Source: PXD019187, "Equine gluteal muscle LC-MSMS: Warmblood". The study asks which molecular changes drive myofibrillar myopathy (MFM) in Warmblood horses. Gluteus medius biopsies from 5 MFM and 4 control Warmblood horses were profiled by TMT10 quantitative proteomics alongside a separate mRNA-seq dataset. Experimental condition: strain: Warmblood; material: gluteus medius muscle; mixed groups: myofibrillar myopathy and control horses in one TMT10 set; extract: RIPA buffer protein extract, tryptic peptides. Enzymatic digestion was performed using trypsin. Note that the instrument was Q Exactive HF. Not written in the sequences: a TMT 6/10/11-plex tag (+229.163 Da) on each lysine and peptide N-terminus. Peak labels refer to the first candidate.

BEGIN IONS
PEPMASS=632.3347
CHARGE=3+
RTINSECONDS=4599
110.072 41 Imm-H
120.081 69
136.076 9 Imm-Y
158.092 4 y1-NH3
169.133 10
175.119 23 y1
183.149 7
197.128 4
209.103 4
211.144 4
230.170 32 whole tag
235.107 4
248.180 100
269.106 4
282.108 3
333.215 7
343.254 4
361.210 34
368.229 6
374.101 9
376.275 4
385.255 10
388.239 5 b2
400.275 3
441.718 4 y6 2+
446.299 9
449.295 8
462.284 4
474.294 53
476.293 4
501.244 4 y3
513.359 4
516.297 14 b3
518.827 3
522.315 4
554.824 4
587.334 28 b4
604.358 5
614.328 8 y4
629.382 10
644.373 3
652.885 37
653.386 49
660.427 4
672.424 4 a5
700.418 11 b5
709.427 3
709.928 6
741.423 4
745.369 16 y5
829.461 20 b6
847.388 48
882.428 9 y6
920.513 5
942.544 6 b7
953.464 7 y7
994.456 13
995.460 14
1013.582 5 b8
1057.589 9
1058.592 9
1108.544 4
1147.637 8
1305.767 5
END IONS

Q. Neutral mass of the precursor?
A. It comes to 1893.982 Da, via (m/z − 1.00728) × 3.

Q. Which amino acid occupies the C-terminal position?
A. Residue: arginine (R).

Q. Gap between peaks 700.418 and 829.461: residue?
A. The two peaks differ by 129.043; this matches glutamate (E), residue mass 129.043.

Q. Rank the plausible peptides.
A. SAQALELAHMLYYR, near certain

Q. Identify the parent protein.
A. Transmembrane protein 143 (TMEM143, A0A5F5PTE2), residues 297 to 310.

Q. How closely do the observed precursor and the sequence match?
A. The m/z should be 632.3397 in theory, so the error is -8.0 ppm.

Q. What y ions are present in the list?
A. y1, y3, y4, y5, y6 and y7.

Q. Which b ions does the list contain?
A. b2, b3, b4, b5, b6, b7 and b8.